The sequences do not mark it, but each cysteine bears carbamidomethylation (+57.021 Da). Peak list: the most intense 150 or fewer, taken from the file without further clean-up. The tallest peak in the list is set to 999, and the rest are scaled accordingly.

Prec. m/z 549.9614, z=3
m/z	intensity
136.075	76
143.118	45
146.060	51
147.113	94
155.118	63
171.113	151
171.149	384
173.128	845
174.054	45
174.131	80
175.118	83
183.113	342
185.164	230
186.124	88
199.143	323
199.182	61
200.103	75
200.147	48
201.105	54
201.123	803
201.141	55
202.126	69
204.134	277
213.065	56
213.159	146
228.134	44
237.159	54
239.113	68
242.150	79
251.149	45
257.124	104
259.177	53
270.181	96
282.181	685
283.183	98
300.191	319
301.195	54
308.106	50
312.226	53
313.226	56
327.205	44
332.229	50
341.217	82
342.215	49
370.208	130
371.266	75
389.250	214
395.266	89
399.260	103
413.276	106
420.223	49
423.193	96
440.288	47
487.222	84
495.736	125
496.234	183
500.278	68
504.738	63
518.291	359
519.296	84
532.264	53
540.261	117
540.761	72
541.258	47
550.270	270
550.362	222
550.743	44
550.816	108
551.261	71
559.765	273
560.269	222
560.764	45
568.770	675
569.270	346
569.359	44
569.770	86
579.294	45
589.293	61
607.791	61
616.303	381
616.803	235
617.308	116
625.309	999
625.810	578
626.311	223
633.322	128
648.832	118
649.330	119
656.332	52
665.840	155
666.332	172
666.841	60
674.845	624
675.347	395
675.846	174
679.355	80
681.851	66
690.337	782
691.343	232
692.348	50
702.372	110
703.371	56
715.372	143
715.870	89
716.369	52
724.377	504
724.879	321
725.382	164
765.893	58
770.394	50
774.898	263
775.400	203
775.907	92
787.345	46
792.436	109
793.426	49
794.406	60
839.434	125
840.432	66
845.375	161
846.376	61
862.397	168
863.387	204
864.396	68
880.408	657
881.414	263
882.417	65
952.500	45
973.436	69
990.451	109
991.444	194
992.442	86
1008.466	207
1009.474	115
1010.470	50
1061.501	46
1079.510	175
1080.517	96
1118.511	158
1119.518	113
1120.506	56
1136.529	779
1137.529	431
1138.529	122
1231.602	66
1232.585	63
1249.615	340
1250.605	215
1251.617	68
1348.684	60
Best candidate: VTVVLGAQW(+3.99)GDEGKGK
Confidence in the match: 90%
Elemental formula: C72H118N20O24
Theoretical neutral mass: 1646.8628 Da
Precursor error: -0.3 ppm
Bonds covered: 15 of 15
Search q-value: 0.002
Precursor neutral mass: 1646.862 Da
Residues whose order the peaks leave open: none
Assignments: 143.12 internal-LG-CO, 147.11 y1+, 171.11 internal-LG, 171.15 internal-VV-CO, 173.13 a2+, 174.13 a2+ iso1, 183.11 b2-H2O+, 185.16 internal-VL-CO, 186.12 y2-H2O+, 199.14 internal-VV, 200.10 internal-AQ, 200.15 internal-VV iso1, 201.12 b2+, 202.13 b2+ iso1, 204.13 y2+, 213.16 internal-VL, 242.15 internal-LGA, 257.12 internal-GAQ, 270.18 internal-VLG, 282.18 b3-H2O+, 283.18 b3-H2O+ iso1, 300.19 b3+, 301.20 b3+ iso1, 312.23 internal-VVL, 332.23 y3+, 341.22 internal-VLGA, 370.21 internal-LGAQ, 371.27 a4+, 389.25 y4+, 399.26 b4+, 413.28 internal-TVVL, 495.74 y9-H2O++, 496.23 y9-NH3++, 500.28 y5-H2O+, 504.74 y9++, 518.29 y5+, 519.30 y5+ iso1, 540.26 y10++, 540.76 y10++ iso1, 541.26 y10++ iso2, 559.77 y11-H2O++, 560.27 y11-H2O++ iso1, 568.77 y11++, 569.27 y11++ iso1, 569.36 b6+, 569.77 y11++ iso2, 625.31 y12++, 625.81 y12++ iso1, 626.31 y12++ iso2, 633.32 y6+, 665.84 y13-H2O++, 666.33 y13-NH3++, 674.85 y13++, 675.35 y13++ iso1, 675.85 y13++ iso2, 690.34 y7+, 691.34 y7+ iso1, 692.35 y7+ iso2, 715.37 y14-H2O++, 715.87 y14-H2O++ iso1, 716.37 y14-H2O++ iso2, 724.38 y14++, 724.88 y14++ iso1, 725.38 y14++ iso2, 765.89 y15-H2O++, 774.90 y15++, 775.40 y15++ iso1, 775.91 y15++ iso2, 862.40 y8-H2O+, 863.39 y8-NH3+, 864.40 y8-NH3+ iso1, 880.41 y8+, 881.41 y8+ iso1, 882.42 y8+ iso2, 990.45 y9-H2O+, 991.44 y9-NH3+, 992.44 y9-NH3+ iso1, 1008.47 y9+, 1009.47 y9+ iso1, 1010.47 y9+ iso2, 1061.50 y10-H2O+, 1079.51 y10+, 1080.52 y10+ iso1, 1118.51 y11-H2O+, 1119.52 y11-H2O+ iso1, 1136.53 y11+, 1137.53 y11+ iso1, 1138.53 y11+ iso2, 1231.60 y12-H2O+, 1232.59 y12-NH3+, 1249.62 y12+, 1348.68 y13+

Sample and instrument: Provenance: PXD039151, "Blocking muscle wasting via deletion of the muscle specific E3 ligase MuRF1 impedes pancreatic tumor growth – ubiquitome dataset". Source organism: Mus musculus. Sample conditions: material: tibialis anterior muscle (pooled); extract: diGly (K-ε-GG) ubiquitin remnant peptide enrichment. The protease here was trypsin. For these measurements the instrument was Orbitrap Fusion Lumos and fragmentation was done by HCD.